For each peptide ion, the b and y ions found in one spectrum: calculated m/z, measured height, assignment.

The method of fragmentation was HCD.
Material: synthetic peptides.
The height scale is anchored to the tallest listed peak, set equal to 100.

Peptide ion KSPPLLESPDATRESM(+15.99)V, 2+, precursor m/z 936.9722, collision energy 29
BEGIN PEAKS
216.13[1] (b_2)
265.12[1] (y_2)
313.19[1] (b_3)
352.15[1] (y_3)
523.32[1] (b_5)
636.41[2] (b_6)
738.35[1] (y_6)
761.40[1] (b_14^2+)
765.45[2] (b_7)
780.88[4] (y_14^2+)
804.92[1] (b_15^2+)
809.38[4] (y_7)
829.41[100] (y_15^2+)
852.48[2] (b_8)
872.92[4] (y_16^2+)
878.43[1] (b_16^2+)
924.41[1] (y_8)
1021.46[5] (y_9)
1064.56[1] (b_10)
1108.49[6] (y_10)
1237.54[3] (y_11)
1350.62[2] (y_12)
1463.70[1] (y_13)
1560.76[1] (y_14)
END PEAKS

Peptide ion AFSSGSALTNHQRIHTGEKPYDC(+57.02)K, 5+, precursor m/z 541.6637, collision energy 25
BEGIN PEAKS
147.11[8] (y_1)
219.11[94] (b_2)
306.14[10] (b_3)
307.14[53] (y_2)
341.65[13] (y_5^2+)
537.25[17] (b_11^2+)
570.29[6] (b_16^3+)
589.30[10] (b_17^3+)
590.29[6] (y_14^3+)
601.28[32] (b_12^2+)
628.30[9] (y_15^3+)
632.31[5] (b_18^3+)
661.99[39] (y_16^3+)
679.33[5] (b_13^2+)
682.29[12] (y_5)
699.68[40] (y_17^3+)
723.36[33] (y_18^3+)
752.37[26] (y_19^3+)
752.37[26] (y_12^2+)
771.38[100] (y_20^3+)
800.39[26] (y_21^3+)
END PEAKS

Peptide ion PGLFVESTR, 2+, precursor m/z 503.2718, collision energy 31
BEGIN PEAKS
155.08[89] (b_2)
175.12[11] (y_1)
268.17[71] (b_3)
276.17[3] (y_2)
363.20[18] (y_3)
369.69[2] (y_6^2+)
415.23[21] (b_4)
492.24[50] (y_4)
514.30[10] (b_5)
591.31[75] (y_5)
643.34[3] (b_6)
730.38[1] (b_7)
738.38[100] (y_6)
851.46[38] (y_7)
908.48[80] (y_8)
END PEAKS

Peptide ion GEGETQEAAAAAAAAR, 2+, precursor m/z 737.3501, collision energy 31
BEGIN PEAKS
175.12[14] (y_1)
187.07[29] (b_2)
244.09[21] (b_3)
246.16[4] (y_2)
317.19[11] (y_3)
373.14[10] (b_4)
388.23[18] (y_4)
459.27[28] (y_5)
474.18[6] (b_5)
530.30[34] (y_6)
601.34[51] (y_7)
672.38[71] (y_8)
731.28[5] (b_7)
743.42[100] (y_9)
872.46[81] (y_10)
1000.52[51] (y_11)
1101.56[49] (y_12)
1287.63[6] (y_14)
END PEAKS